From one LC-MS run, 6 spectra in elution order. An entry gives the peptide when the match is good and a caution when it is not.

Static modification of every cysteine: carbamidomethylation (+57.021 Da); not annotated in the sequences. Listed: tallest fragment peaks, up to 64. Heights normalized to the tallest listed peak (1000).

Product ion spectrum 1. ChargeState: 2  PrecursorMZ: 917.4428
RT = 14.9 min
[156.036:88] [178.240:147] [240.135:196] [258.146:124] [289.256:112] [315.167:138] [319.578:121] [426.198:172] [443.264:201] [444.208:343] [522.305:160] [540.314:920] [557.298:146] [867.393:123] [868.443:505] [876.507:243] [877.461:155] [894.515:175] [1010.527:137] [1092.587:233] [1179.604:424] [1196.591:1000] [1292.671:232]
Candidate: GEKELSSEPRT[+79.9663]PPAQK
Conf.: more likely than not
Also possible: GEKELSS[+79.9663]EPRTPPAQK, less likely
Same sequence; the site is what is uncertain.
Marked peaks under the best match:
[156.036:88](?) [178.240:147](?) [240.135:196](?) [258.146:124](y2-NH3) [289.256:112](?) [315.167:138](b3) [319.578:121](?) [426.198:172](b4-H2O) [443.264:201](y4) [444.208:343](b4) [522.305:160](?) [540.314:920](y5) [557.298:146](b5) [867.393:123](?) [868.443:505](precursor-H3PO4++) [876.507:243](y8-H3PO4) [877.461:155](?) [894.515:175](?) [1010.527:137](?) [1092.587:233](y10-H3PO4) [1179.604:424](y11-H3PO4) [1196.591:1000](b11-H3PO4) [1292.671:232](?)

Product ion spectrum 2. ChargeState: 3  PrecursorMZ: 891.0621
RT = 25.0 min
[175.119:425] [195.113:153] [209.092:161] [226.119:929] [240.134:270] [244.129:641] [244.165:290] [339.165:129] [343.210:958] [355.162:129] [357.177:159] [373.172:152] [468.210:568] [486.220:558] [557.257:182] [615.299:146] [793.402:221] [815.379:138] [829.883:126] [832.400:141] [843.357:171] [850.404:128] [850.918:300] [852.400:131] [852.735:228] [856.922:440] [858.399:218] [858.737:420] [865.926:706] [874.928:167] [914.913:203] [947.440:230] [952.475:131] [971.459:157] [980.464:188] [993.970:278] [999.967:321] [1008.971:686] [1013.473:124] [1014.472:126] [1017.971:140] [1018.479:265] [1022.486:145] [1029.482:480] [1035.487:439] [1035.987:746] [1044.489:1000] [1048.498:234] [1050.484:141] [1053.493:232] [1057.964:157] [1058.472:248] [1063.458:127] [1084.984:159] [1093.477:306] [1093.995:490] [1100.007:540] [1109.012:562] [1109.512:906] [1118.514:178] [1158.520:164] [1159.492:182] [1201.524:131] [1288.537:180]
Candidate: [+42.0106]-ADKEAGGGDAGPRETAPTSTYSS[+79.9663]PAR
Conf.: about even
Also possible: [+42.0106]-ADKEAGGGDAGPRETAPTSTYS[+79.9663]SPAR, less likely; [+42.0106]-ADKEAGGGDAGPRETAPTS[+79.9663]TYSSPAR, less likely; [+42.0106]-ADKEAGGGDAGPRETAPTST[+79.9663]YSSPAR, less likely
Same sequence; the site is what is uncertain.
Marked peaks under the best match:
[175.119:425](y1) [195.113:153](?) [209.092:161](?) [226.119:929](int(AGP)) [240.134:270](?) [244.129:641](?) [244.165:290](?) [339.165:129](b3-H2O) [343.210:958](y3) [355.162:129](int(DKE-H2O)) [357.177:159](b3) [373.172:152](int(DKE)) [468.210:568](b4-H2O) [486.220:558](b4) [557.257:182](b5) [615.299:146](?) [793.402:221](?) [815.379:138](?) [829.883:126](?) [832.400:141](?) [843.357:171](b9) [850.404:128](y8-H3PO4) [850.918:300](?) [852.400:131](?) [852.735:228](?) [856.922:440](?) [858.399:218](precursor-H3PO4+++) [858.737:420](precursor-H3PO4+++ isotope) [865.926:706](y17-H3PO4++) [874.928:167](?) [914.913:203](y17++) [947.440:230](b20-H2O++) [952.475:131](?) [971.459:157](?) [980.464:188](y20-H3PO4++) [993.970:278](?) [999.967:321](?) [1008.971:686](y21-H3PO4++) [1013.473:124](?) [1014.472:126](?) [1017.971:140](?) [1018.479:265](?) [1022.486:145](?) [1029.482:480](?) [1035.487:439](?) [1035.987:746](?) [1044.489:1000](y22-H3PO4++) [1048.498:234](y10-H3PO4) [1050.484:141](?) [1053.493:232](?) [1057.964:157](y21++) [1058.472:248](y21++ isotope) [1063.458:127](?) [1084.984:159](?) [1093.477:306](y22++) [1093.995:490](?) [1100.007:540](?) [1109.012:562](y23-H3PO4++) [1109.512:906](y23-H3PO4++ isotope) [1118.514:178](?) [1158.520:164](?) [1159.492:182](?) [1201.524:131](?) [1288.537:180](?)

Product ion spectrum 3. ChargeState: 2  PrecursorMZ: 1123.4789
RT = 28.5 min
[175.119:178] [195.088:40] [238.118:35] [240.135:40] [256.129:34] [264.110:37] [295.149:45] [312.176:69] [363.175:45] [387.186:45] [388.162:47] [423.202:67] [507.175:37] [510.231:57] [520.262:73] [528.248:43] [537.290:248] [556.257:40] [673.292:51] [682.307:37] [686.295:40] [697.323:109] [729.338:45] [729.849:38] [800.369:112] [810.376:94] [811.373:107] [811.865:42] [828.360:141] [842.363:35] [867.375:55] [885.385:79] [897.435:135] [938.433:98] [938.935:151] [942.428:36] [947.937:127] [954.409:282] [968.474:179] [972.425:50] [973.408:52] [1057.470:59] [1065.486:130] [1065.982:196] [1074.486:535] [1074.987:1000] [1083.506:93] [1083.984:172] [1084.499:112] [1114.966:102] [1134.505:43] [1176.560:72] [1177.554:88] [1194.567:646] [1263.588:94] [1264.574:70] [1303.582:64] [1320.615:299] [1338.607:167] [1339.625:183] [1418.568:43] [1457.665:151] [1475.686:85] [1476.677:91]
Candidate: AGGSPASYHGS[+79.9663]PEASLCPQHR
Conf.: almost certain
Chemical formula: C90H137N30O34PS | Theoretical neutral mass: 2244.9372 Da | Order not fixed by the main ion series: A1-S7, Y8-H9, P12-E13, S15-L16, P18-Q19
Marked peaks:
[175.119:178](y1) [195.088:40](int(HG)) [238.118:35](int(SPA-H2O)) [240.135:40](?) [256.129:34](int(SPA)) [264.110:37](?) [295.149:45](y2-NH3) [312.176:69](y2) [363.175:45](int(PQH)) [387.186:45](?) [388.162:47](int(SYH)) [423.202:67](b6-H2O) [507.175:37](?) [510.231:57](b7-H2O) [520.262:73](y4-NH3) [528.248:43](b7) [537.290:248](y4) [556.257:40](?) [673.292:51](b8-H2O) [682.307:37](?) [686.295:40](?) [697.323:109](y5) [729.338:45](y13-H3PO4++) [729.849:38](?) [800.369:112](a9) [810.376:94](?) [811.373:107](?) [811.865:42](?) [828.360:141](b9) [842.363:35](?) [867.375:55](b10-H2O) [885.385:79](b10) [897.435:135](y7) [938.433:98](y17-H3PO4++) [938.935:151](y17-H3PO4++ isotope) [942.428:36](?) [947.937:127](?) [954.409:282](b11-H3PO4) [968.474:179](y8) [972.425:50](?) [973.408:52](?) [1057.470:59](?) [1065.486:130](?) [1065.982:196](?) [1074.486:535](precursor-H3PO4++) [1074.987:1000](precursor-H3PO4++ isotope) [1083.506:93](?) [1083.984:172](?) [1084.499:112](?) [1114.966:102](precursor-NH3++) [1134.505:43](?) [1176.560:72](y10-H2O) [1177.554:88](y10-NH3) [1194.567:646](y10) [1263.588:94](y11-H3PO4) [1264.574:70](?) [1303.582:64](?) [1320.615:299](y12-H3PO4) [1338.607:167](?) [1339.625:183](?) [1418.568:43](?) [1457.665:151](y13-H3PO4) [1475.686:85](?) [1476.677:91](?)

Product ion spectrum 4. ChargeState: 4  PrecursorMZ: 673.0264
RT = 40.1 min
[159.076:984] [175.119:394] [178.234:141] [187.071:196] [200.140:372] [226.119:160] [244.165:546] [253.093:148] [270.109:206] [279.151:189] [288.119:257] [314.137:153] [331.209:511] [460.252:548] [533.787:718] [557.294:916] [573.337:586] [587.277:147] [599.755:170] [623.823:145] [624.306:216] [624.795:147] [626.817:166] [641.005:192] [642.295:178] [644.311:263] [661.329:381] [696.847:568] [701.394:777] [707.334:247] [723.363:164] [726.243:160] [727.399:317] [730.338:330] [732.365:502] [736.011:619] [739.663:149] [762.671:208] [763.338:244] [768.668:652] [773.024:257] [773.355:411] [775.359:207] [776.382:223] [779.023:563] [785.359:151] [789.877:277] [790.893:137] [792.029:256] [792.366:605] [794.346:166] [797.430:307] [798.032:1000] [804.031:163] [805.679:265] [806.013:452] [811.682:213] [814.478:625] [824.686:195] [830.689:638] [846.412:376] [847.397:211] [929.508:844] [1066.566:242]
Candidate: TGES[+79.9663]ARSEDDAAS[+79.9663]GEHDIQIEGVR
Conf.: about even
Also possible: TGESARS[+79.9663]EDDAAS[+79.9663]GEHDIQIEGVR, about even
Same sequence; the site is what is uncertain.
Marked peaks under the best match:
[159.076:984](b2) [175.119:394](y1) [178.234:141](?) [187.071:196](?) [200.140:372](?) [226.119:160](?) [244.165:546](?) [253.093:148](?) [270.109:206](b3-H2O) [279.151:189](?) [288.119:257](b3) [314.137:153](?) [331.209:511](y3) [460.252:548](y4) [533.787:718](y9++) [557.294:916](?) [573.337:586](y5) [587.277:147](?) [599.755:170](?) [623.823:145](?) [624.306:216](?) [624.795:147](?) [626.817:166](y11++) [641.005:192](?) [642.295:178](?) [644.311:263](?) [661.329:381](y12-H3PO4++) [696.847:568](y13-H3PO4++) [701.394:777](y6) [707.334:247](?) [723.363:164](?) [726.243:160](?) [727.399:317](?) [730.338:330](?) [732.365:502](y14-H3PO4++) [736.011:619](?) [739.663:149](?) [762.671:208](?) [763.338:244](?) [768.668:652](?) [773.024:257](?) [773.355:411](?) [775.359:207](?) [776.382:223](?) [779.023:563](?) [785.359:151](?) [789.877:277](y15-H3PO4++) [790.893:137](?) [792.029:256](?) [792.366:605](?) [794.346:166](?) [797.430:307](?) [798.032:1000](?) [804.031:163](?) [805.679:265](?) [806.013:452](?) [811.682:213](?) [814.478:625](y7) [824.686:195](?) [830.689:638](?) [846.412:376](?) [847.397:211](y16-H3PO4++) [929.508:844](y8) [1066.566:242](y9)

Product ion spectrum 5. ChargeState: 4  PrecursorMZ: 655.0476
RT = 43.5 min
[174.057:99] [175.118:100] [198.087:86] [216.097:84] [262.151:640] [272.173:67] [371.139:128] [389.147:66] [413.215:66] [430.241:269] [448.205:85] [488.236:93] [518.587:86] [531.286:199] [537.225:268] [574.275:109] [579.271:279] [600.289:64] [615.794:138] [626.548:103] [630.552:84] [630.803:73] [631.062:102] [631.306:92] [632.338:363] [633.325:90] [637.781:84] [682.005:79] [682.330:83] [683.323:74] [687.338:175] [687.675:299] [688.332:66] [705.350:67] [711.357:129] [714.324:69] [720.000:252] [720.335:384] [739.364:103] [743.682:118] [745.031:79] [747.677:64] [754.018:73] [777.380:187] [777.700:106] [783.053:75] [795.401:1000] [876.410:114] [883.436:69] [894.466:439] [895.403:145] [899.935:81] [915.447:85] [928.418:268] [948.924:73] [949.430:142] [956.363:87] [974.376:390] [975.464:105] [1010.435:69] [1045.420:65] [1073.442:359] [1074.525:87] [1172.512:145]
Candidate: [+42.0106]-MNTAPSRPS[+79.9663]PTRRDPYSFGDSR
Conf.: more likely than not
Also possible: [+42.0106]-MNTAPS[+79.9663]RPSPTRRDPYSFGDSR, less likely
Same sequence; the site is what is uncertain.
Marked peaks under the best match:
[174.057:99](b1) [175.118:100](y1) [198.087:86](?) [216.097:84](?) [262.151:640](y2) [272.173:67](?) [371.139:128](b3-H2O) [389.147:66](b3) [413.215:66](?) [430.241:269](?) [448.205:85](?) [488.236:93](?) [518.587:86](y13+++) [531.286:199](?) [537.225:268](?) [574.275:109](?) [579.271:279](?) [600.289:64](?) [615.794:138](?) [626.548:103](?) [630.552:84](precursor-H3PO4++++) [630.803:73](precursor-H3PO4++++ isotope) [631.062:102](?) [631.306:92](?) [632.338:363](?) [633.325:90](?) [637.781:84](?) [682.005:79](?) [682.330:83](?) [683.323:74](?) [687.338:175](?) [687.675:299](?) [688.332:66](?) [705.350:67](?) [711.357:129](?) [714.324:69](?) [720.000:252](y18+++) [720.335:384](y12-NH3++) [739.364:103](?) [743.682:118](y19+++) [745.031:79](?) [747.677:64](b19+++) [754.018:73](?) [777.380:187](y13++) [777.700:106](?) [783.053:75](?) [795.401:1000](?) [876.410:114](?) [883.436:69](?) [894.466:439](?) [895.403:145](?) [899.935:81](?) [915.447:85](?) [928.418:268](y8) [948.924:73](?) [949.430:142](?) [956.363:87](?) [974.376:390](?) [975.464:105](?) [1010.435:69](b17-NH3++) [1045.420:65](?) [1073.442:359](?) [1074.525:87](?) [1172.512:145](?)

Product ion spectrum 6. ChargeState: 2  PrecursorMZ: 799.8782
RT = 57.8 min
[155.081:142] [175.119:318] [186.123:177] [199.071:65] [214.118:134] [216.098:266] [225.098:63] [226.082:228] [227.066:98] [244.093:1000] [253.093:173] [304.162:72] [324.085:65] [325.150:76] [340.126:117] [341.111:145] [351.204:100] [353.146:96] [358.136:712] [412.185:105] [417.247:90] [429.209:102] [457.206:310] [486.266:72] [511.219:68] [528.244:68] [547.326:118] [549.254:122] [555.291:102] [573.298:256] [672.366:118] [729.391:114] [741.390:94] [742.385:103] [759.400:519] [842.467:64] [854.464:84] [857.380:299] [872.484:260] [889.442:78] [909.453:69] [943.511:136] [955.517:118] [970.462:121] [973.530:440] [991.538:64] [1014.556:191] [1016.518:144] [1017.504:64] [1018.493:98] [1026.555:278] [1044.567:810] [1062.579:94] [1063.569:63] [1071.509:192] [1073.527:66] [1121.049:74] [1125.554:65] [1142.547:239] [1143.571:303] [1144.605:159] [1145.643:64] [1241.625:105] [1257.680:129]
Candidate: NENVATLSVSS[+79.9663]LER
Conf.: highly likely
Also possible: NENVATLSVS[+79.9663]SLER, less likely
Same sequence; the site is what is uncertain.
Chemical formula: C62H108N19O28P | Theoretical neutral mass: 1597.7349 Da | Order not fixed by the main ion series: N1-E2, S8-S11
Marked peaks under the best match:
[155.081:142](?) [175.119:318](y1) [186.123:177](int(NV-CO)) [199.071:65](?) [214.118:134](int(NV)) [216.098:266](a2) [225.098:63](?) [226.082:228](b2-H2O) [227.066:98](b2-NH3) [244.093:1000](b2) [253.093:173](?) [304.162:72](y2) [324.085:65](?) [325.150:76](?) [340.126:117](b3-H2O) [341.111:145](b3-NH3) [351.204:100](?) [353.146:96](?) [358.136:712](b3) [412.185:105](?) [417.247:90](y3) [429.209:102](a4) [457.206:310](b4) [486.266:72](y4-H3PO4) [511.219:68](b5-NH3) [528.244:68](b5) [547.326:118](?) [549.254:122](?) [555.291:102](?) [573.298:256](y5-H3PO4) [672.366:118](y6-H3PO4) [729.391:114](?) [741.390:94](?) [742.385:103](?) [759.400:519](y7-H3PO4) [842.467:64](?) [854.464:84](?) [857.380:299](y7) [872.484:260](y8-H3PO4) [889.442:78](?) [909.453:69](?) [943.511:136](?) [955.517:118](?) [970.462:121](y8) [973.530:440](y9-H3PO4) [991.538:64](?) [1014.556:191](?) [1016.518:144](?) [1017.504:64](?) [1018.493:98](?) [1026.555:278](?) [1044.567:810](y10-H3PO4) [1062.579:94](?) [1063.569:63](?) [1071.509:192](y9) [1073.527:66](?) [1121.049:74](?) [1125.554:65](?) [1142.547:239](y10) [1143.571:303](?) [1144.605:159](?) [1145.643:64](?) [1241.625:105](y11) [1257.680:129](y12-H3PO4)

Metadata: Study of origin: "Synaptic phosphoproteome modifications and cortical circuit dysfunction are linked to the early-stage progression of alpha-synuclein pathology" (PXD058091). Sample from Mus musculus. Sample details: strain: C57; material: sensorimotor cortex homogenate; treatment: monomeric alpha-synuclein (control); time: 3 months post-injection; extract: phosphopeptide enrichment (PolyMAC). For digestion, trypsin was used. Which instrument and fragmentation? Orbitrap Fusion Lumos and HCD.